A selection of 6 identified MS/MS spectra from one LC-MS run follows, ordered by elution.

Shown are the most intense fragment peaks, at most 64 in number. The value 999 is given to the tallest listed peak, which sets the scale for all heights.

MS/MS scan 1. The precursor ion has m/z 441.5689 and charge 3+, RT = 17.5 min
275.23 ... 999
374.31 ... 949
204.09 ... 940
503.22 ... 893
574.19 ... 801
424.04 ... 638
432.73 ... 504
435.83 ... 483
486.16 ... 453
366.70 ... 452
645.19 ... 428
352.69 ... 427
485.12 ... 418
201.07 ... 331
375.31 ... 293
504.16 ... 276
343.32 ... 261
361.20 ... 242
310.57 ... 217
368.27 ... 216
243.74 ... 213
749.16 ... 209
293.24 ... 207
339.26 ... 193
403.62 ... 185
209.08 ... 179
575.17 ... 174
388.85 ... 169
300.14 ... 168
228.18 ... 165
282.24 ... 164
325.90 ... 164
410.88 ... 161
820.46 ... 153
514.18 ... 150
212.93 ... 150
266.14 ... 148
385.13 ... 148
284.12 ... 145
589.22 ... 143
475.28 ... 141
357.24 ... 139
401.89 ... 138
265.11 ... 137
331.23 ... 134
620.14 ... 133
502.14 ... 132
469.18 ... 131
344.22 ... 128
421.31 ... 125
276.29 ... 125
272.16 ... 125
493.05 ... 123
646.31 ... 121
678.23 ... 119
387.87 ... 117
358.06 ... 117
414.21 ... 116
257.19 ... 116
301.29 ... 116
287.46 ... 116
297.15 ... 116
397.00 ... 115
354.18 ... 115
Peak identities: y2+ 204.09; y3+ 275.23; y4+ 374.31; y5+ 503.22; y6+ 574.19; y7+ 645.19; y8++ 387.87; b5+ 678.23; b7+ 820.46; b7++ 410.88; b8++ 475.28; b2+ or y3-H2O+ 257.19; precursor-H2O+++ 435.83; y5+ isotope 504.16; y6+ isotope 575.17; y7+ isotope 646.31
Possible sequences:
* KKYEEAAEVAGK	very high
Modified residues: none | Calculated mass: 1321.6878 Da | Precursor error: -2.2 ppm | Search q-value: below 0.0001 | Measured neutral mass: 1321.685 Da

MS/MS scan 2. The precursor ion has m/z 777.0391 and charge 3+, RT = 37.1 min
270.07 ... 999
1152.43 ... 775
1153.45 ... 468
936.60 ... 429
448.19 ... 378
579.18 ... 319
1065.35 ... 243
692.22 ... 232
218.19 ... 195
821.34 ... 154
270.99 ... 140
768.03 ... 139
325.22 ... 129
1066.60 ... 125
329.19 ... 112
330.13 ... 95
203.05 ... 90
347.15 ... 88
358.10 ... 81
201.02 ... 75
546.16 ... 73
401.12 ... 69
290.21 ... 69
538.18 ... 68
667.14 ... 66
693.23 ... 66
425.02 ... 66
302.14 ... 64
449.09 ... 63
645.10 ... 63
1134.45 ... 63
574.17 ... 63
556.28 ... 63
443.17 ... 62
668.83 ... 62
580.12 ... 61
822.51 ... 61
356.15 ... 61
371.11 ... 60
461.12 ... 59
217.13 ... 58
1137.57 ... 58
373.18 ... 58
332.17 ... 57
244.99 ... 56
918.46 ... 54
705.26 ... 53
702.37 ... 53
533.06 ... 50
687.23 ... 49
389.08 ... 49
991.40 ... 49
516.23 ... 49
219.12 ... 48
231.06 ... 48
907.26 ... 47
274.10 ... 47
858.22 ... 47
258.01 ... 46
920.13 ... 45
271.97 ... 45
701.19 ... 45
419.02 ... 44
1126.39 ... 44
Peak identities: y3+ 425.02; y4+ 538.18; y4++ 270.07; y6+ 768.03; y9+ 1126.39; y12++ 705.26; y18++ 1065.35; b2+ 201.02; y14-H2O++ 821.34
Possible sequences:
* AEENPEHIAVIDNETEISYR	very high
Modified residues: none | Calculated mass: 2328.0870 Da | Precursor error: +3.6 ppm | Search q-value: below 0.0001 | Measured neutral mass: 2328.095 Da

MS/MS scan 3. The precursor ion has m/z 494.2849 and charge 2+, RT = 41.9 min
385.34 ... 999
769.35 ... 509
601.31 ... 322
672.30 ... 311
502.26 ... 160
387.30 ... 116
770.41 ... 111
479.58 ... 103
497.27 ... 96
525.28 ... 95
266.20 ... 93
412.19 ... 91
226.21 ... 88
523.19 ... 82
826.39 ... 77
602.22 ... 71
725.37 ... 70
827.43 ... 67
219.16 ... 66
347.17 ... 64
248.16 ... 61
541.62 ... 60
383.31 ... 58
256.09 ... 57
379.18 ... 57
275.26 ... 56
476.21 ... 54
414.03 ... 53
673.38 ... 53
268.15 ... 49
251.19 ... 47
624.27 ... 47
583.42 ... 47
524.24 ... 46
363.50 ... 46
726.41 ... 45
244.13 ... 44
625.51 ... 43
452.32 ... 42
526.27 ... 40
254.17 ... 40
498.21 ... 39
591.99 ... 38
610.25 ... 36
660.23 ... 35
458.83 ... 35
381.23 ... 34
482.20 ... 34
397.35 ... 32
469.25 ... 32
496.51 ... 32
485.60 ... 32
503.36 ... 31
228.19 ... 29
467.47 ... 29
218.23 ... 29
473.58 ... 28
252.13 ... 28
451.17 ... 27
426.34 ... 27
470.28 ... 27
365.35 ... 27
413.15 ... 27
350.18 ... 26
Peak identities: y3+ 387.30; y4+ 502.26; y5+ 601.31; y6+ 672.30; y7+ 769.35; y7++ 385.34; b2+ 219.16; y4+ isotope 503.36; y5+ isotope 602.22; y6+ isotope 673.38; y7+ isotope 770.41
Possible sequences:
* AFPAVDVIR	very high
Modified residues: none | Calculated mass: 986.5549 Da | Precursor error: +0.3 ppm | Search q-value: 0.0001 | Measured neutral mass: 986.555 Da

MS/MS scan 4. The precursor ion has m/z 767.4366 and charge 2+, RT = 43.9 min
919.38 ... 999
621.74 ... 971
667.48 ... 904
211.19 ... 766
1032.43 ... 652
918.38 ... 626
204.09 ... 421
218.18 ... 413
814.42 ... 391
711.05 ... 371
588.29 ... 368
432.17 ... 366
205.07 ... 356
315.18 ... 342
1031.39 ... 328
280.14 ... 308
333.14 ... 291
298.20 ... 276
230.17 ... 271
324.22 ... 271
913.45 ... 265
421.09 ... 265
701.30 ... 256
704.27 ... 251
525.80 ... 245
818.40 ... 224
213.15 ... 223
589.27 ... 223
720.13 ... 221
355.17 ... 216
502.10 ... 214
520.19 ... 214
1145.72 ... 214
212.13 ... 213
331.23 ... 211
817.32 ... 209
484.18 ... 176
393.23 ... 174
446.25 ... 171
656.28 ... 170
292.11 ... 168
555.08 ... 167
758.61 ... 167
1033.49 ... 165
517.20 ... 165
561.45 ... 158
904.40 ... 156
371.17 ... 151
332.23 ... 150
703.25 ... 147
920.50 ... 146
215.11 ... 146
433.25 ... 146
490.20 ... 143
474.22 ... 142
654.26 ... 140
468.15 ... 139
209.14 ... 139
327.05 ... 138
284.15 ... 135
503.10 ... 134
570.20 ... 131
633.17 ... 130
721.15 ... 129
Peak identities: y2+ 204.09; y3+ 333.14; y4+ 446.25; y5+ 517.20; y7+ 701.30; y8+ 814.42; y9+ 913.45; y10++ 525.80; y11++ 561.45; y13++ 667.48; y14++ 711.05; b3+ 298.20; b5+ 484.18; b7+ 720.13; b9+ 904.40; b3-H2O+ 280.14; precursor-H2O++ 758.61; b7+ isotope 721.15
Possible sequences:
* ISPDAHVIALAIEGK	very high
Modified residues: none | Calculated mass: 1532.8562 Da | Precursor error: +1.6 ppm | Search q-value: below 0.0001 | Measured neutral mass: 1532.859 Da

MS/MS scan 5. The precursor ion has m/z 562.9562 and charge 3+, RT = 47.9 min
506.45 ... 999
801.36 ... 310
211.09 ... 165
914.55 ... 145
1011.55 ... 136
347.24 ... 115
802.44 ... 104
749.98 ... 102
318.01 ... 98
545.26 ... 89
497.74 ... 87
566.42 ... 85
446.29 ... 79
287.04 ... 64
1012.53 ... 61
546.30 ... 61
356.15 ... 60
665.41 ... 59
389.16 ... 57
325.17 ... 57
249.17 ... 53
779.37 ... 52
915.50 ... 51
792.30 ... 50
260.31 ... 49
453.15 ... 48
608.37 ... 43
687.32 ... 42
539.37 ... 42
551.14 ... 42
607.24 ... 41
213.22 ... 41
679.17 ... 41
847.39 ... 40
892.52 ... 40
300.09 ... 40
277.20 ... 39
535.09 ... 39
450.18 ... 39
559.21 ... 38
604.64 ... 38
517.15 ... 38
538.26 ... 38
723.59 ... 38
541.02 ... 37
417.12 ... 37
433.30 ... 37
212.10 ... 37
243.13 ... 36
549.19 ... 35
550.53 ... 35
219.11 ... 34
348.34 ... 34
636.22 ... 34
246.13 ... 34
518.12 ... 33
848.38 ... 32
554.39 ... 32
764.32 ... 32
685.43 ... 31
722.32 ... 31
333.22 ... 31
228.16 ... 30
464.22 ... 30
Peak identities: y5+ 607.24; y6+ 722.32; y7+ 779.37; y8+ 892.52; y13++ 685.43; y14++ 749.98; b3+ 318.01; b4+ 417.12; b3-H2O+ 300.09
Possible sequences:
* GMEVAVHAIGDLAFEK	high
Modified residues: none | Calculated mass: 1685.8447 Da | Precursor error: +1.2 ppm | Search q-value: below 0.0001 | Measured neutral mass: 1685.847 Da

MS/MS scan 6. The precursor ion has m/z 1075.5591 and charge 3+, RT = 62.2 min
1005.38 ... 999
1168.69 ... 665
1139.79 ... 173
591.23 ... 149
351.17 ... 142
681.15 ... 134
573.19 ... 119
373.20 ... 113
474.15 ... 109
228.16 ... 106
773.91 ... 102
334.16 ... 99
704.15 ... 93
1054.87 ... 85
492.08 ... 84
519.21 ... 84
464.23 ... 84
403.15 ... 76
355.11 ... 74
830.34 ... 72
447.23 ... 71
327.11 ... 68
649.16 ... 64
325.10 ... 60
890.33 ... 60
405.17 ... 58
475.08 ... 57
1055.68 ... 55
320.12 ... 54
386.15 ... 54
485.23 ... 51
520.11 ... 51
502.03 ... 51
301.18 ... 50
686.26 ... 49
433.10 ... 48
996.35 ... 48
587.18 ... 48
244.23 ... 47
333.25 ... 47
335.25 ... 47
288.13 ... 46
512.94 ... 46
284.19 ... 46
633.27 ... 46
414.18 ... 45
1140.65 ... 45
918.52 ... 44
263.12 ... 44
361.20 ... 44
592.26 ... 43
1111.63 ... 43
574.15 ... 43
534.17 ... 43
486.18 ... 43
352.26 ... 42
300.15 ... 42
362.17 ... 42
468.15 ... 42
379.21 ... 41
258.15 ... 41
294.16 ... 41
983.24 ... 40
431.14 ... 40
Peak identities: y2+ 294.16; y3+ 351.17; y4+ 464.23; y13++ 681.15; y19++ 1005.38; y20++ 1054.87; y22++ 1139.79; b3+ 258.15; b4+ 373.20; b6+ 591.23; b8+ 890.33; b9++ 474.15; y3-NH3+ 334.16; y4-NH3+ 447.23; b4-H2O+ 355.11; b6-H2O+ 573.19; y3+ isotope 352.26; b6-H2O+ isotope 574.15
Possible sequences:
* SAVDFALWGGLVPGHIEDIRPMAEAGAIGFK	high
Modified residues: none | Calculated mass: 3223.6488 Da | Precursor error: +2.1 ppm | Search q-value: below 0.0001 | Measured neutral mass: 3223.655 Da

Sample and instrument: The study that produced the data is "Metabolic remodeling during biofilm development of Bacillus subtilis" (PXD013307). Taxonomy: Bacillus subtilis subsp. subtilis NCIB 3610 = ATCC 6051 = DSM 10. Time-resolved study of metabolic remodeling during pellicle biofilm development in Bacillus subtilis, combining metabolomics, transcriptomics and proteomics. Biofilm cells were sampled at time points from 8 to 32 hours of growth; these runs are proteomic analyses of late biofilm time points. Experimental condition: strain: NCIB 3610; material: pellicle biofilm cells; time: 28 h. Cleaved with trypsin. MS/MS fragmentation: HCD. Fragment m/z values are accurate only to about 0.5.